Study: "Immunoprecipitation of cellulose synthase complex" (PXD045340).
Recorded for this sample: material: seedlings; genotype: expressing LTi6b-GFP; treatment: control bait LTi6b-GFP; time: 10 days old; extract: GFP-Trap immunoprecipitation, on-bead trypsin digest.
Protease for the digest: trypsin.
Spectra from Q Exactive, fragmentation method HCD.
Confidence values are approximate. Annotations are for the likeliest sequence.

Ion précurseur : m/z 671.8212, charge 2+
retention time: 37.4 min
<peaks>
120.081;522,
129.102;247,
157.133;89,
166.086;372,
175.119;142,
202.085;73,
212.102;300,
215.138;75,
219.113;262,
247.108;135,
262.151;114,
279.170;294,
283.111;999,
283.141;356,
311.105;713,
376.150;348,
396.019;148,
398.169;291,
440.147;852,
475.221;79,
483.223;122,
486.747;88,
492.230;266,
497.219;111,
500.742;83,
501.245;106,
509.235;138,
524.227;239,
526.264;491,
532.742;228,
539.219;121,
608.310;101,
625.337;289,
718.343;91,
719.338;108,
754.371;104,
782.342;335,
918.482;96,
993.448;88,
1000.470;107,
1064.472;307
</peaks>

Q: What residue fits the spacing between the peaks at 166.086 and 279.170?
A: The spacing of 113.084 matches leucine or isoleucine (L/I), whose residue mass is 113.084.

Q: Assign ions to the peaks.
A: 166.086 y1+ +F, 279.170 y2+ +I, 311.105 b2+ +M[Oxidation]Y, 440.147 b3+ +E, 539.219 b4+ +V, 782.342 b6+ +KD, 993.448 b8+ +PN, 497.219 b8++, 1064.472 b9+ +A, 532.742 b9++, 247.108 b2-CH4SO+, 376.150 b3-CH4SO+, 475.221 b4-CH4SO+, 718.343 b6-CH4SO+, 1000.470 b9-CH4SO+, 524.227 b9-NH3++, 283.111 a2+, 212.102 int. PN, 283.141 int. PNA, 398.169 int. DPNA, 120.081 immonium F

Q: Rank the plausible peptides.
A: M[Oxidation]YEVKDPNAIF
Est. probability: 99%

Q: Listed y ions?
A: y1 and y2.

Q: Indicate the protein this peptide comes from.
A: Small ribosomal subunit protein eS24z (RPS24A, Q9SS17), residues 48 to 58 (not unique: other genes encoding it, 3).